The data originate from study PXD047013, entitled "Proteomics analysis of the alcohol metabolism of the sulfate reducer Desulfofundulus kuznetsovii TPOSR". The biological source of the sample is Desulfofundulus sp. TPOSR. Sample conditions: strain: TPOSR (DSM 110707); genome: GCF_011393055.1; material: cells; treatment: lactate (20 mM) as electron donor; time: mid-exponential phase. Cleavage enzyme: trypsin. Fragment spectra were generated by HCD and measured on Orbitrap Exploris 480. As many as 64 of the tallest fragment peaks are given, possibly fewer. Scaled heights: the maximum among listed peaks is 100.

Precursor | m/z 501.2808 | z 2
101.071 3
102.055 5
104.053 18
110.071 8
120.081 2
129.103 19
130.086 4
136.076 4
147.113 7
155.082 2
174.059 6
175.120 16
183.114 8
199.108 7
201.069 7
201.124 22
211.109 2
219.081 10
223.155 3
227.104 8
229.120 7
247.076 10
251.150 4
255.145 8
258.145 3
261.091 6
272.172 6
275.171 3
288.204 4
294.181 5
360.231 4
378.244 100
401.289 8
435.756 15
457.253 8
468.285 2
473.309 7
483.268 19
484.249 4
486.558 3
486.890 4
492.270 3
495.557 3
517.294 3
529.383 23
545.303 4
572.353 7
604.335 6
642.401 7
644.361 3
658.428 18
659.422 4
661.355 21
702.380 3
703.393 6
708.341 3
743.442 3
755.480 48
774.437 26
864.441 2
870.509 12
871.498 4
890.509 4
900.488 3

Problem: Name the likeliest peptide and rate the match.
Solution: MDPEKIIR (99%)

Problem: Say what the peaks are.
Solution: 378.244 = y6^2 | 755.480 = y6 | 529.383 = y4 | 104.053 = imm M | 658.428 = y5 | 175.120 = y1 | 435.756 = y7^2 | 870.509 = y7 | 247.076 = b2 | 219.081 = a2 | 227.104 = int PE | 401.289 = y3 | 199.108 = int PE-28 | 102.055 = imm E | 288.204 = y2 | 492.270 = precursor-18^2 | 258.145 = int EK | 468.285 = int PEKI

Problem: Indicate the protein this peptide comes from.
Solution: TldD protein (SAMN02745219_01738, A0A1M6GHM3, Desulfofundulus thermosubterraneus), residues 355 to 362.

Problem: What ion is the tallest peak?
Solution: m/z 378.244 is assigned as y6^2, that is, the last 6 residues (PEKIIR), charge 2+.